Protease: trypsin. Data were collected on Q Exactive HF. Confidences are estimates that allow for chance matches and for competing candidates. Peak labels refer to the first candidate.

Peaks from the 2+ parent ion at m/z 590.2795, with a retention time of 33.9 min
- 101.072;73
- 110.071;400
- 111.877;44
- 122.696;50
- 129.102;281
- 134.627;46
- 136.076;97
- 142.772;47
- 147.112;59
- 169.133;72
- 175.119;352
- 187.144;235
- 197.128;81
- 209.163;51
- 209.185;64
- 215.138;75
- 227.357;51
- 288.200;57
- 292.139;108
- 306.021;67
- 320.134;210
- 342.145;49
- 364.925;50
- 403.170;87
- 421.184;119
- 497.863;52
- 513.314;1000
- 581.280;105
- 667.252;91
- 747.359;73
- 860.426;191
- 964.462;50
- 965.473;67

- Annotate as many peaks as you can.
  175.119 (y1 +R), 288.200 (y2 +L), 513.314 (y4 +PQ), 860.426 (y7 +TMD), 320.134 (b3 +(-17.03)-QAH), 421.184 (b4 +T), 667.252 (b6 +MD), 403.170 (b4-18), 292.139 (a3), 581.280 (prec-18^2), 101.072 (imm(Q)), 110.071 (imm(H))

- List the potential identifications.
  * (-17.03)-QAHTMDPQLR: probable

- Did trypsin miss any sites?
  None present.

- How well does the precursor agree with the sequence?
  Theoretical m/z 590.2824; mass error -4.9 ppm.

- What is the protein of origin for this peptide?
  Fatty acid synthase (FASN, P49327), residues 71 to 80.

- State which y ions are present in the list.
  y1, y2, y4 and y7.